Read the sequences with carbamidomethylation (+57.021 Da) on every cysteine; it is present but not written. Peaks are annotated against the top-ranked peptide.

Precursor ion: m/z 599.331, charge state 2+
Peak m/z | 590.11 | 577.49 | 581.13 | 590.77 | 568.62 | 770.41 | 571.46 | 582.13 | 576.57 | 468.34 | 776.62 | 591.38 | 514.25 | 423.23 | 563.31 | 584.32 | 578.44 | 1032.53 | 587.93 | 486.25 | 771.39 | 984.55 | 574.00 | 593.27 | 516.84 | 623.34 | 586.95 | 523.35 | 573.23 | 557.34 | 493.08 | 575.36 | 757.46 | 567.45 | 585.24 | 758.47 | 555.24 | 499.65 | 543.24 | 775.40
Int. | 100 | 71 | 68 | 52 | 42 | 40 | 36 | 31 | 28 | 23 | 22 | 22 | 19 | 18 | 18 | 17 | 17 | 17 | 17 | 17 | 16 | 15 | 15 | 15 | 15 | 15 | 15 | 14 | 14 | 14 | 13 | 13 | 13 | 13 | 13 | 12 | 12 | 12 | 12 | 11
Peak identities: {"y3+": 423.23, "y5+": 623.34, "y6+": 770.41, "y8+": 984.55, "b5+": 575.36, "b7+": 775.40, "b9+": 1032.53, "b5-H2O+": 557.34, "b7-H2O+": 757.46, "precursor-H2O++": 590.11, "y6+ iso1": 771.39}
Peptide call: VNTLFSIKEF, 99%
Calculated mass: 1196.6441 Da
Observed mass: 1196.647 Da

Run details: The sample: run type: standard; material: synthetic tryptic peptide pool. Mass spectrometer: Orbitrap Fusion ETD. Fragmentation method: CID. Fragment masses are of low resolution, good to about 0.5 m/z. Sample: chemically synthesised peptides.